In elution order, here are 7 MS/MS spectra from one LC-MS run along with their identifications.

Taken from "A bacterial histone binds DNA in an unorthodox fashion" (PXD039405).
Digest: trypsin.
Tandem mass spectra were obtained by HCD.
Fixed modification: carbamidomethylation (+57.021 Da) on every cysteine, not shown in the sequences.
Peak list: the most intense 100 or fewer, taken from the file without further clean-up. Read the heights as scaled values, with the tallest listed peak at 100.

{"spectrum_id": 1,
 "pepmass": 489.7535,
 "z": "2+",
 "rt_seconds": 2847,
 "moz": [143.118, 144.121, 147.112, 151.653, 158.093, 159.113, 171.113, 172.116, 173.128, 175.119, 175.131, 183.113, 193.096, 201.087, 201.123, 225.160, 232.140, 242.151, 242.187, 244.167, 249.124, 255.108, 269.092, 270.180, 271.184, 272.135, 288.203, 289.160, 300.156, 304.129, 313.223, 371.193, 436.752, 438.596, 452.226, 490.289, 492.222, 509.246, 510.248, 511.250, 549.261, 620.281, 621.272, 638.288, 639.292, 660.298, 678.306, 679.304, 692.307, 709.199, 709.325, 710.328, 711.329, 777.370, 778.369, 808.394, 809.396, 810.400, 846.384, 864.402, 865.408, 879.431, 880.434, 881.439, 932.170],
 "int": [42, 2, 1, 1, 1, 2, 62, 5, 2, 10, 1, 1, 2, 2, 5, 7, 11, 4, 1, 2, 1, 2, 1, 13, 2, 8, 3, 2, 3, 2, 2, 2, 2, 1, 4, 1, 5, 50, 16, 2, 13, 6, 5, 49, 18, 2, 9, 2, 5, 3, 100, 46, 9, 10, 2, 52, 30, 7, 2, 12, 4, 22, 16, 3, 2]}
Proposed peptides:
- VAVAEGYNR - 99%
Modified residues: none
Neutral mass: 977.492 Da
Fragment ions:
175.119  y1
289.160  y2
452.226  y3
509.246  y4
638.288  y5
709.325  y6
808.394  y7
879.431  y8
171.113  b2
270.180  b3
158.093  y1-NH3
272.135  y2-NH3
492.222  y4-NH3
620.281  y5-H2O
143.118  a2
242.187  a3
201.087  internal AE
242.151  internal AVA
300.156  internal VAE
371.193  internal AVAE
144.121  a2 iso1
172.116  b2 iso1
271.184  b3 iso1
510.248  y4 iso1
511.250  y4 iso2
639.292  y5 iso1
710.328  y6 iso1
711.329  y6 iso2
809.396  y7 iso1
810.400  y7 iso2
880.434  y8 iso1
881.439  y8 iso2

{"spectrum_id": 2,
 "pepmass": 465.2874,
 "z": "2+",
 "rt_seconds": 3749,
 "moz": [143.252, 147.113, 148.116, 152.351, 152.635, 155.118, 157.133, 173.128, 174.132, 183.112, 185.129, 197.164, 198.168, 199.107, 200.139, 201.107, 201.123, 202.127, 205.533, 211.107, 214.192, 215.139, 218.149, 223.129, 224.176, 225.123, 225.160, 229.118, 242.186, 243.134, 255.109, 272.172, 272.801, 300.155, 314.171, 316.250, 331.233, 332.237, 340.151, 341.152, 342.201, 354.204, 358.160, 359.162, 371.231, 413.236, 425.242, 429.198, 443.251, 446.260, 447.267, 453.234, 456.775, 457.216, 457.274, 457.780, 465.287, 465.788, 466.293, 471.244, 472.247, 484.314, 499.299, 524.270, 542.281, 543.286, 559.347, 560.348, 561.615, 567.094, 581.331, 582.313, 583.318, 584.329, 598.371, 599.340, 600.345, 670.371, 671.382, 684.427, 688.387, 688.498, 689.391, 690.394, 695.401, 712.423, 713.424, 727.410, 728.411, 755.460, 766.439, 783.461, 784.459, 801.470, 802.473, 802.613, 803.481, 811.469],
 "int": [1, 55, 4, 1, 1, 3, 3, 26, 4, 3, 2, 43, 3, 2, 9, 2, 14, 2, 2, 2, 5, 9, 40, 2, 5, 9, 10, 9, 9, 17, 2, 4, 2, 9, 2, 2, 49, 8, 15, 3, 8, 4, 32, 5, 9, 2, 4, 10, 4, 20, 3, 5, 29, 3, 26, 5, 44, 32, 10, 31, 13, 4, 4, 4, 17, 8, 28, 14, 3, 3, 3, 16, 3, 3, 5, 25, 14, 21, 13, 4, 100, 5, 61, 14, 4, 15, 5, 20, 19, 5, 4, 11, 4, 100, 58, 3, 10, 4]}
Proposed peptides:
- KIELDLAK - 99%
Modified residues: none
Neutral mass: 928.560 Da
Fragment ions:
147.113  y1
218.149  y2
331.233  y3
446.260  y4
559.347  y5
688.387  y6
801.470  y7
242.186  b2
371.231  b3
484.314  b4
599.340  b5
712.423  b6
783.461  b7
200.139  y2-H2O
201.123  y2-NH3
670.371  y6-H2O
224.176  b2-H2O
225.160  b2-NH3
354.204  b3-NH3
581.331  b5-H2O
582.313  b5-NH3
695.401  b6-NH3
766.439  b7-NH3
214.192  a2
684.427  a6
755.460  a7
456.775  prec-NH3²⁺
465.287  prec²⁺
157.133  internal LA-CO
185.129  internal LA
215.139  internal IE-CO
225.123  internal IE-H2O
229.118  internal LD
243.134  internal IE
300.155  internal DLA
340.151  internal ELD-H2O
342.201  internal LDL
358.160  internal ELD
413.236  internal LDLA
471.244  internal IELD
148.116  y1 iso1
202.127  y2-NH3 iso1
332.237  y3 iso1
341.152  internal ELD-H2O iso1
359.162  internal ELD iso1
447.267  y4 iso1
457.274  prec-NH3²⁺ iso1
457.780  prec-NH3²⁺ iso2
465.788  prec²⁺ iso1
466.293  prec²⁺ iso2
472.247  internal IELD iso1
560.348  y5 iso1
583.318  b5-NH3 iso1
600.345  b5 iso1
689.391  y6 iso1
690.394  y6 iso2
713.424  b6 iso1
784.459  b7 iso1
802.473  y7 iso1
803.481  y7 iso2

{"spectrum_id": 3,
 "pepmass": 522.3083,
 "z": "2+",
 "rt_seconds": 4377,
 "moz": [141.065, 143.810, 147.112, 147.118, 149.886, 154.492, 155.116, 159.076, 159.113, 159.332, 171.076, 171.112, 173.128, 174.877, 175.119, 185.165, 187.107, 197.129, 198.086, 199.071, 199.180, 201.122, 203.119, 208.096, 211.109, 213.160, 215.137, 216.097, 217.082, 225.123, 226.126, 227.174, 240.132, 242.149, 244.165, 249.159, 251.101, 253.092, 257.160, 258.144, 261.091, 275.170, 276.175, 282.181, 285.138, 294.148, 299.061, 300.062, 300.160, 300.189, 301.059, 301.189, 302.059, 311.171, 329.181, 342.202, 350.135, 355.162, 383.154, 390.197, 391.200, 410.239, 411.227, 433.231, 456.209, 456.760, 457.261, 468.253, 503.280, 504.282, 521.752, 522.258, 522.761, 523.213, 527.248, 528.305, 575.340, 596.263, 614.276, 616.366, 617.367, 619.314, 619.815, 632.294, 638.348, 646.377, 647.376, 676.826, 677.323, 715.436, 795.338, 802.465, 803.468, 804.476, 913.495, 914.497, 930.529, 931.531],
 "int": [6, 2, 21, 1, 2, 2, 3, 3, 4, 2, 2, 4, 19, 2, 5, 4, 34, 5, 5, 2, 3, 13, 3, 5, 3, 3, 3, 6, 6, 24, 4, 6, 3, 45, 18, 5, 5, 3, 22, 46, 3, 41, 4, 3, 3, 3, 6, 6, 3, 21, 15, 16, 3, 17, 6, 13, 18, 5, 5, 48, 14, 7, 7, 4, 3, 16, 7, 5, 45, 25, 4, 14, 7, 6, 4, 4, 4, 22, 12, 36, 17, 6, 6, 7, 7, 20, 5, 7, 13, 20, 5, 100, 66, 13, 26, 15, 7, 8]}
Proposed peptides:
- IQSVLLDQK - 99%
Modified residues: none
Neutral mass: 1042.602 Da
Fragment ions:
147.112  y1
275.170  y2
390.197  y3
503.280  y4
616.366  y5
715.436  y6
802.465  y7
930.529  y8
242.149  b2
329.181  b3
257.160  y2-H2O
258.144  y2-NH3
913.495  y8-NH3
456.760  y8-H2O²⁺
225.123  b2-NH3
311.171  b3-H2O
410.239  b4-H2O
411.227  b4-NH3
159.113  internal SV-CO
185.165  internal VL-CO
187.107  internal SV
198.086  internal QS-H2O
199.180  internal LL-CO
213.160  internal VL
216.097  internal QS
227.174  internal LL
282.181  internal SVL-H2O
300.189  internal SVL
342.202  internal LLD
226.126  b2-NH3 iso1
276.175  y2 iso1
391.200  y3 iso1
457.261  y8-H2O²⁺ iso1
504.282  y4 iso1
617.367  y5 iso1
803.468  y7 iso1
804.476  y7 iso2
914.497  y8-NH3 iso1
931.531  y8 iso1

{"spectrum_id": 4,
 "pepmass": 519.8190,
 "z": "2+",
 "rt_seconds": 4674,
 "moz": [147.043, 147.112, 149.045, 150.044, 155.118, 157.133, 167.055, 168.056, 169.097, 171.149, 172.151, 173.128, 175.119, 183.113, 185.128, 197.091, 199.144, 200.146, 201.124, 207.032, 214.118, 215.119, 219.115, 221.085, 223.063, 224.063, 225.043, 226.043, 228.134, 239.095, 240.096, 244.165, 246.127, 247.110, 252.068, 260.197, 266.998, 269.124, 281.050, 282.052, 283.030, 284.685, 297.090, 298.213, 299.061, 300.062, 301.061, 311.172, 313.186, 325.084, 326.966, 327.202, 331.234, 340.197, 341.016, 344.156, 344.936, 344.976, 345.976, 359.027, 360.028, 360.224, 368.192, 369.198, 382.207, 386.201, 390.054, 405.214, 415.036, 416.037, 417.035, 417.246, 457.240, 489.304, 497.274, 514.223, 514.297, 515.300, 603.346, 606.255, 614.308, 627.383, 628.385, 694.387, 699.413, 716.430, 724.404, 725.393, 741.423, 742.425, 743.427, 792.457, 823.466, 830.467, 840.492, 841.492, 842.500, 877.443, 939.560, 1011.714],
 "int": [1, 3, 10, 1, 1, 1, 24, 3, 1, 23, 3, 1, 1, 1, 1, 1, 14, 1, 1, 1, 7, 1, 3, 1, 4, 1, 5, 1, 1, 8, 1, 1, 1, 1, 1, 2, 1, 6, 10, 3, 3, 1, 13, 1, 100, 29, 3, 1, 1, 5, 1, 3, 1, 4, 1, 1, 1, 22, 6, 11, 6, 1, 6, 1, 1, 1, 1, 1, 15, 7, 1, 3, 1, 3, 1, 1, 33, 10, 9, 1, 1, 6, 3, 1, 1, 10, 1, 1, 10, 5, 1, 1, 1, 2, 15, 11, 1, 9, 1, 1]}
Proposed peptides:
- VVVNLPGNVK - 99%
Modified residues: none
Neutral mass: 1037.623 Da
Fragment ions:
147.112  y1
360.224  y3
417.246  y4
514.297  y5
627.383  y6
741.423  y7
840.492  y8
939.560  y9
199.144  b2
298.213  b3
497.274  y5-NH3
724.404  y7-NH3
823.466  y8-NH3
171.149  a2
269.124  internal PGN
313.186  internal VVN
327.202  internal VNL
368.192  internal PGNV
382.207  internal NLPG
172.151  a2 iso1
200.146  b2 iso1
369.198  internal PGNV iso1
515.300  y5 iso1
628.385  y6 iso1
742.425  y7 iso1
743.427  y7 iso2
841.492  y8 iso1
842.500  y8 iso2

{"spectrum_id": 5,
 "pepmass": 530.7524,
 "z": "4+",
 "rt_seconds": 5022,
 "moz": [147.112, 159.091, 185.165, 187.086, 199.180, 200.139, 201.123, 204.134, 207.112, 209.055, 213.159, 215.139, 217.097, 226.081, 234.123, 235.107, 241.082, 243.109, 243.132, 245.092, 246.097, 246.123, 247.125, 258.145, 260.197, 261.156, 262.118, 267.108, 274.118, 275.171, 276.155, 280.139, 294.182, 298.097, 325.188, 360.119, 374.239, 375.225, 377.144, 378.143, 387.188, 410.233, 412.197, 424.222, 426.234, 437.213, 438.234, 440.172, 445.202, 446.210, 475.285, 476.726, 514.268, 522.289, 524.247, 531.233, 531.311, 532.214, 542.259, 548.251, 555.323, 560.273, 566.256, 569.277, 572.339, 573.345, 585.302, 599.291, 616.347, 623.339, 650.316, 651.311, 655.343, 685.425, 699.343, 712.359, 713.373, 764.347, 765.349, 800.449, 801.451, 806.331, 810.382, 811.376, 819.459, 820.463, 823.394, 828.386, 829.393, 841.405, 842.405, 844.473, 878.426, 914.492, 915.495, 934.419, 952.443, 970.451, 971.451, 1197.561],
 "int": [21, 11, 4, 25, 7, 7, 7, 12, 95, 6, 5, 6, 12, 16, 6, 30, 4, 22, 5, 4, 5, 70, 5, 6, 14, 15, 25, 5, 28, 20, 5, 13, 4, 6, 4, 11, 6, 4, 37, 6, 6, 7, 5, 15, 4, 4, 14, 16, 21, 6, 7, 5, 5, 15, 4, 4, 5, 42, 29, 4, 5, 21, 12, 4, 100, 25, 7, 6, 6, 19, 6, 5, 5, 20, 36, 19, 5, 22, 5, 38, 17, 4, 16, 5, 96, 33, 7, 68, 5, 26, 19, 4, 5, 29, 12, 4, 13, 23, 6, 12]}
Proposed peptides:
- SWAAHCPLNLEEGLHEEK - 99%
Modified residues: only the fixed ones
Neutral mass: 2118.980 Da
Fragment ions:
147.112  y1
276.155  y2
542.259  y4
655.343  y5
712.359  y6
841.405  y7
970.451  y8
1197.561  y10
599.291  y10²⁺
274.118  b2
258.145  y2-H2O
387.188  y3-H2O
524.247  y4-H2O
823.394  y7-H2O
412.197  y7-H2O²⁺
952.443  y8-H2O
476.726  y8-H2O²⁺
246.123  a2
280.139  internal AAH
325.188  internal PLN
437.213  internal EGLH
440.172  internal AAHC
159.091  imm(W)
247.125  a2 iso1
842.405  y7 iso1
971.451  y8 iso1
Another precursor seems to contribute: FNDLPTLNK (2+), giving y2 261.156, b2 262.118, y3 374.239, b3 377.144, y4 475.285, y5 572.339, y6 685.425, y7 800.449, y8 914.492

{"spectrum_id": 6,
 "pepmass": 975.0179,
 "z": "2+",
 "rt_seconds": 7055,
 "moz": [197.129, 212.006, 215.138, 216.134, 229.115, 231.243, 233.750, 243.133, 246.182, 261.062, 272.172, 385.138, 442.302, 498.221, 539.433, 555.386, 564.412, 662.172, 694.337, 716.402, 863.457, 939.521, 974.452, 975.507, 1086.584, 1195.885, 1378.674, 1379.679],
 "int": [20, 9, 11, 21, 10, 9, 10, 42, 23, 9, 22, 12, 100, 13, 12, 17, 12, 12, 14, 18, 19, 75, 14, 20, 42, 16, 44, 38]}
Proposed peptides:
- ELLSKYEFPGDDIPVVK - 90%
Modified residues: none
Neutral mass: 1948.021 Da
Fragment ions:
246.182  y2
442.302  y4
555.386  y5
939.521  y9
1086.584  y10
1378.674  y12
243.133  b2
863.457  b7
716.402  b6-H2O
215.138  a2
197.129  internal PV
216.134  internal SK
385.138  internal PGDD
498.221  internal PGDDI
1379.679  y12 iso1

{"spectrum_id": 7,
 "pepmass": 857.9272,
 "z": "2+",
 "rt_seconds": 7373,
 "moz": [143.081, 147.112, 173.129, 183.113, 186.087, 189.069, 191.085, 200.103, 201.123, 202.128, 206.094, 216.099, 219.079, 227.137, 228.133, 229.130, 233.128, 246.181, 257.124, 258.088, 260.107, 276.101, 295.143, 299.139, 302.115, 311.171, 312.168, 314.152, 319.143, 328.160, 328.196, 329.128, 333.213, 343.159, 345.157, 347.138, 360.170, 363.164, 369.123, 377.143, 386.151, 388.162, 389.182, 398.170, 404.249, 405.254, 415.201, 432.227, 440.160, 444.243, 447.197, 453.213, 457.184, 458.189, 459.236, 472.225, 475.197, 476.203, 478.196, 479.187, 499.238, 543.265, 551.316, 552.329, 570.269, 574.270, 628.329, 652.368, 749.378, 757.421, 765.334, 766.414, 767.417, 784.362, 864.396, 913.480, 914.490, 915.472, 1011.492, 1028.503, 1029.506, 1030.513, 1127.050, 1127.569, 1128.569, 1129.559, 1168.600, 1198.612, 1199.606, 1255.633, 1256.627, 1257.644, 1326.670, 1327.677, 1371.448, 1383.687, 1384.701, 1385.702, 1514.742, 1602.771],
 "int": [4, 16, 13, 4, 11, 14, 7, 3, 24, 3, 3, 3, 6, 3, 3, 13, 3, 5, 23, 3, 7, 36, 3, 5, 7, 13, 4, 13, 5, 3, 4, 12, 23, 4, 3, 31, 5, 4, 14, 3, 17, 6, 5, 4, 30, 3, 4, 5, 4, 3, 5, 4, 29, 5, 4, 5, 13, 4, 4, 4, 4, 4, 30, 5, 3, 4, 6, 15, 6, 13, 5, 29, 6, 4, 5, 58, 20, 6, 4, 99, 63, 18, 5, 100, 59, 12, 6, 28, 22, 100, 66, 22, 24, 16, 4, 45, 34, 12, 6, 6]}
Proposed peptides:
- ISMGAGAVDFNTFASVK - 99%
Modified residues: none
Neutral mass: 1713.840 Da
Fragment ions:
147.112  y1
246.181  y2
333.213  y3
404.249  y4
551.316  y5
652.368  y6
766.414  y7
913.480  y8
1028.503  y9
1127.569  y10
1198.612  y11
1255.633  y12
628.329  y12²⁺
1326.670  y13
1383.687  y14
1514.742  y15
201.123  b2
389.182  b4
749.378  y7-NH3
1011.492  y9-NH3
183.113  b2-H2O
314.152  b3-H2O
499.238  b6-H2O
570.269  b7-H2O
784.362  b9-H2O
173.129  a2
186.087  internal GAG
189.069  internal MG
191.085  internal SM-CO
200.103  internal AGA
216.099  internal NT
219.079  internal SM
228.133  internal GAV
257.124  internal GAGA
258.088  internal SMG-H2O
260.107  internal MGA
276.101  internal SMG
343.159  internal GAVD
345.157  internal FNT-H2O
347.138  internal SMGA
363.164  internal FNT
377.143  internal DFN
478.196  internal DFNT
202.128  b2 iso1
405.254  y4 iso1
767.417  y7 iso1
914.490  y8 iso1
1029.506  y9 iso1
1030.513  y9 iso2
1128.569  y10 iso1
1199.606  y11 iso1
1256.627  y12 iso1
1327.677  y13 iso1
1384.701  y14 iso1
1385.702  y14 iso2